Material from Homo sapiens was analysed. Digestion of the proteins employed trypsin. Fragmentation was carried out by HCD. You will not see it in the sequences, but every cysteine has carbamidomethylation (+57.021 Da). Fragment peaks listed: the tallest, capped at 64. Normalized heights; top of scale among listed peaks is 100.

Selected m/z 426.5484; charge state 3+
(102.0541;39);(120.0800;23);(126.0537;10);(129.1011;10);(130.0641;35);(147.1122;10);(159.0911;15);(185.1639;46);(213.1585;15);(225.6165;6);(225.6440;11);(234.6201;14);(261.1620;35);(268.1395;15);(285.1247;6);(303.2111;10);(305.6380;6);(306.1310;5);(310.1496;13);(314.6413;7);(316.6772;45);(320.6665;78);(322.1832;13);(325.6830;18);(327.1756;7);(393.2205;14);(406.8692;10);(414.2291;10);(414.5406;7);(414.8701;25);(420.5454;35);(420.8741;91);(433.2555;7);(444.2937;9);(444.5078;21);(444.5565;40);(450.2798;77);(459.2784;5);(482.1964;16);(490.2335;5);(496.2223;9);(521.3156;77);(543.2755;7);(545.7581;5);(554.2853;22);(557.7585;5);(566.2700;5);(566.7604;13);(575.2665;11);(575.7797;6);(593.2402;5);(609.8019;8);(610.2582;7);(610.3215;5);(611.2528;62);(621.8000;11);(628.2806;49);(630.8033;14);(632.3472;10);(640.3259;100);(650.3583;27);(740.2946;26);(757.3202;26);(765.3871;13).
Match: [Acetyl]-QRWDEAFRK (0.99)
Precursor error: -6.2 ppm
Explained intensity: 57%
Bonds covered: 8 of 8
Organism: Homo sapiens
Measured neutral mass: 1276.623 Da
Fragment matches: y1 = 147.1122, y2 = 303.2111, y3 = 450.2798, y3++ = 225.6440, y4 = 521.3156, y4++ = 261.1620, y5 = 650.3583, y5++ = 325.6830, y6 = 765.3871, y8++ = 554.2853, b2 = 327.1756, b4 = 628.2806, b4++ = 314.6413, b5 = 757.3202, b8++ = 566.2700, y1-H2O = 129.1011, y3-NH3 = 433.2555, y5-H2O = 632.3472, y5-H2O++ = 316.6772, b2-NH3 = 310.1496, b3-NH3 = 496.2223, b4-NH3 = 611.2528, b4-H2O++ = 305.6380, b4-NH3++ = 306.1310, b5-NH3 = 740.2946, b8-NH3++ = 557.7585, prec-H2O+++ = 420.5454, prec-NH3+++ = 420.8741, immonium E = 102.0541, immonium F = 120.0800, immonium W = 159.0911